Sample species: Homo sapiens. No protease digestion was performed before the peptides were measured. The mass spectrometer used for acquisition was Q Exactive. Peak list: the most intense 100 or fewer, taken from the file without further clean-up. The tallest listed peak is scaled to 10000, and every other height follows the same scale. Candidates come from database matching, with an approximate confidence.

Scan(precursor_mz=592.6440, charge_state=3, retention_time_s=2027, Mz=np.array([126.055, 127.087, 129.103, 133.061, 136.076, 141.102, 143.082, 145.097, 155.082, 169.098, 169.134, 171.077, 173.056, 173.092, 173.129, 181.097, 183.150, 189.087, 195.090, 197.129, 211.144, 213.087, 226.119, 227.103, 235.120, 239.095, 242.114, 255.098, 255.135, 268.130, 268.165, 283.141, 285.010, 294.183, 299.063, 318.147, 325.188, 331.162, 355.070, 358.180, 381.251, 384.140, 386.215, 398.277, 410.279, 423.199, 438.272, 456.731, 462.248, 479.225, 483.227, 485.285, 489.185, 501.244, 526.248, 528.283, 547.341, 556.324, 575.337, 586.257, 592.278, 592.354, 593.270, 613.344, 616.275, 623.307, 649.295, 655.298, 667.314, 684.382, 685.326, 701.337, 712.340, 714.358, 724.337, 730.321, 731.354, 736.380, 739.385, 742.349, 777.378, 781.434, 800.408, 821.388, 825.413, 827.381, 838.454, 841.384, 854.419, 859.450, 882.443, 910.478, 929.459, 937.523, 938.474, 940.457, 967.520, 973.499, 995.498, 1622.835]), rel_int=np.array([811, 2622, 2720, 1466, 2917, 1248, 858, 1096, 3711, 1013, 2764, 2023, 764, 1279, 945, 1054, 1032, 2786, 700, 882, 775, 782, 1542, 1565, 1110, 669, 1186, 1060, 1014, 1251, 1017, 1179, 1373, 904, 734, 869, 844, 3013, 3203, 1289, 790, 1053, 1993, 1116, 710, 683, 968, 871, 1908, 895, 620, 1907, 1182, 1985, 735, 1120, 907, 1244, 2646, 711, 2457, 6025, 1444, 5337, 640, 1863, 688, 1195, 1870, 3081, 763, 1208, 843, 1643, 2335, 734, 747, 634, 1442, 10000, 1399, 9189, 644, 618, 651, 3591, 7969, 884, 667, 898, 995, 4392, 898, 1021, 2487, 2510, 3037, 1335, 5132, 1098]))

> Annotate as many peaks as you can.
742.349 (b8), 781.434 (y9), 838.454 (y10), 613.344 (y7), 995.498 (b11), 910.478 (a10), 684.382 (y8), 938.474 (b10), 724.337 (b8-H2O), 386.215 (y4), 501.244 (b5), 485.285 (y5), 667.314 (b7-H2O), 714.358 (a8), 226.119 (int. GPA), 556.324 (y6), 242.114 (int. GPS), 283.141 (int. GPAG), 937.523 (y11), 325.188 (int. VGPA), 685.326 (b7), 483.227 (b5-H2O), 821.388 (b9-H2O)

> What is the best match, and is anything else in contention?
RGETGPSGPVGPAGAVGPRG (confidence 98%)

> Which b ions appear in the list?
b5, b7, b8, b10 and b11.

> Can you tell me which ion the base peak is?
At m/z 742.349 the ion is b8, which denotes the first 8 residues (RGETGPSG), charge 1+.

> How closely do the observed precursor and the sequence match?
The calculated value is m/z 592.6431, and the resulting error is +1.5 ppm.

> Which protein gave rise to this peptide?
Collagen alpha-2(I) chain (COL1A2, P08123), residues 978 to 997.